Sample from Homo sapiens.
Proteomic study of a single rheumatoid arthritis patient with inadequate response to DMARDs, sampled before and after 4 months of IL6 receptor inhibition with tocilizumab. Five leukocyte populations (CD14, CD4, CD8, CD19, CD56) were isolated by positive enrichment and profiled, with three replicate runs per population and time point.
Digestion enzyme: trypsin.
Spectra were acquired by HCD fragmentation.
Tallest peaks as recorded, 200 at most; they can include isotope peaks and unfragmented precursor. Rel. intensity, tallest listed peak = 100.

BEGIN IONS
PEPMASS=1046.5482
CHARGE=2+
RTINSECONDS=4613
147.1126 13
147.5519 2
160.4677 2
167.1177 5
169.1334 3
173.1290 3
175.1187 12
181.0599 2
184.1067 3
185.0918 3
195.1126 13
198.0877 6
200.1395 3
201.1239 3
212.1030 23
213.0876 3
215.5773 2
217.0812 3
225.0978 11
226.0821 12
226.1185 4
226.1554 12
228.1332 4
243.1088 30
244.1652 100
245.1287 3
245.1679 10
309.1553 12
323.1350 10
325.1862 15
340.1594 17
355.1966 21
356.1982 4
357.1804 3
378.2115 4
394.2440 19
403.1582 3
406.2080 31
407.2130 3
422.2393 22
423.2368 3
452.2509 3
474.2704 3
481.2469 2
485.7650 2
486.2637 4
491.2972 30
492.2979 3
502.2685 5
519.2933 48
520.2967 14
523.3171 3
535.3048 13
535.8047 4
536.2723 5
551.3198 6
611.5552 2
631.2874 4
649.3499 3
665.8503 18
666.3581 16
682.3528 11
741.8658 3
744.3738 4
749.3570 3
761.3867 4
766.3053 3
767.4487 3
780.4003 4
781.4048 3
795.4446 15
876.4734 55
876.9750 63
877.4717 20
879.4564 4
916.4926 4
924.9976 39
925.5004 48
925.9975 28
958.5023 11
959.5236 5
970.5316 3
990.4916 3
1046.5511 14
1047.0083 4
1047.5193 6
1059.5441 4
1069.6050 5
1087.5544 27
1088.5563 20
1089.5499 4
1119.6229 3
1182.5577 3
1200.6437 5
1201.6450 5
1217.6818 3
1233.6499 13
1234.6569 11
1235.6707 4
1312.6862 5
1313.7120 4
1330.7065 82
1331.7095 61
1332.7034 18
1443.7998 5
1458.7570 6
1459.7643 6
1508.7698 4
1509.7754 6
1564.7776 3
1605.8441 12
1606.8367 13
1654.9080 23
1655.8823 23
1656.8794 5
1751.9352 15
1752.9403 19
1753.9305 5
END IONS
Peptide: QNPPPNLPPGSLVMLYEPK picked at isotope +1 (prob. 0.90)
Elemental formula: C96H151N23O27S; Observed mass: 2091.082 Da (M+1 peak); Order taken from the database: Q1-N2, P5-N6, P9-L12, Y16-E17
Labelled peaks: 244.1652: y2 | 1330.7065: y12 | 876.9750: y16²⁺ iso1 | 1331.7095: y12 iso1 | 876.4734: y16²⁺ | 925.5004: y17²⁺ iso1 | 519.2933: int PPPNL | 924.9976: y17²⁺ | 406.2080: int NPPP | 243.1088: b2 | 925.9975: y17²⁺ iso2 | 1654.9080: y15 | 212.1030: int NP | 422.2393: int PPNL | 355.1966: y3-H2O | 877.4717: y16²⁺ iso2 | 1752.9403: y16 iso1 | 1332.7034: y12 iso2 | 665.8503: y12²⁺ | 340.1594: b3 | 666.3581: y12²⁺ iso1 | 325.1862: int PNL | 1751.9352: y16 | 520.2967: int PPPNL iso1 | 1233.6499: y11 | 147.1126: y1 | 195.1126: int PP | 309.1553: int NPP | 226.0821: b2-NH3 | 226.1554: y2-H2O | 225.0978: b2-H2O | 1234.6569: y11 iso1 | 245.1679: y2 iso1 | 323.1350: b3-NH3 | 551.3198: int PPGSLV | 1753.9305: y16 iso2 | 1443.7998: y13 | 1312.6862: y12-H2O | 536.2723: y4 | 167.1177: int PP-CO | 228.1332: int NL | 916.4926: y17-NH3²⁺ | 761.3867: b7 | 744.3738: b7-NH3 | 631.2874: b6-NH3 | 1235.6707: y11 iso2 | 356.1982: y3-H2O iso1 | 879.4564: y7 | 780.4003: y6 | 649.3499: y5 | 201.1239: int SL | 200.1395: int NL-CO | 452.2509: int PPGSL | 407.2130: int NPPP iso1 | 781.4048: y6 iso1 | 173.1290: int SL-CO | 184.1067: int NP-CO